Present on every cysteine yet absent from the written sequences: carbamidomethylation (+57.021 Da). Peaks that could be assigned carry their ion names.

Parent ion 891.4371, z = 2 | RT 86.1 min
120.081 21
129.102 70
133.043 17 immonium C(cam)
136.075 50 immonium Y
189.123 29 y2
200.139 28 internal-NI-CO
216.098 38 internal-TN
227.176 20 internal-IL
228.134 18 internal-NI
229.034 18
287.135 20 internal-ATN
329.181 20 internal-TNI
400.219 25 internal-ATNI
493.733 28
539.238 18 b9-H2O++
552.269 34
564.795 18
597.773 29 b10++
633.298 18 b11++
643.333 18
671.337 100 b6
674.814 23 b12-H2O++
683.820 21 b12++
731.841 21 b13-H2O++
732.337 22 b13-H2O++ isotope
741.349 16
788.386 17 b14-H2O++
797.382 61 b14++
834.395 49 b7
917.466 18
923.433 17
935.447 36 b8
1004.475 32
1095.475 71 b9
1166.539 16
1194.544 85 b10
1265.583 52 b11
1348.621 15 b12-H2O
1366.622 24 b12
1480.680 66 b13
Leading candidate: KEDQGIYTCVATNILG (near certain)
Formula: C76H124N20O27S
Calculated monoisotopic mass: 1780.8666 Da
Explained intensity: 76%
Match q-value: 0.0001
Protein's organism: Homo sapiens
Observed mass: 1780.860 Da
Order not fixed by the main ion series: K1-I6, L15-G16

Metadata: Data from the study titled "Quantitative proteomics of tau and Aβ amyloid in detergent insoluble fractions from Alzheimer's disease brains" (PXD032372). The sample comes from Homo sapiens. The sample: material: frontal cortex; clinical group: Alzheimer's disease. The proteins were cleaved with Lys-N. Mass spectrometer Orbitrap Eclipse, fragmentation HCD.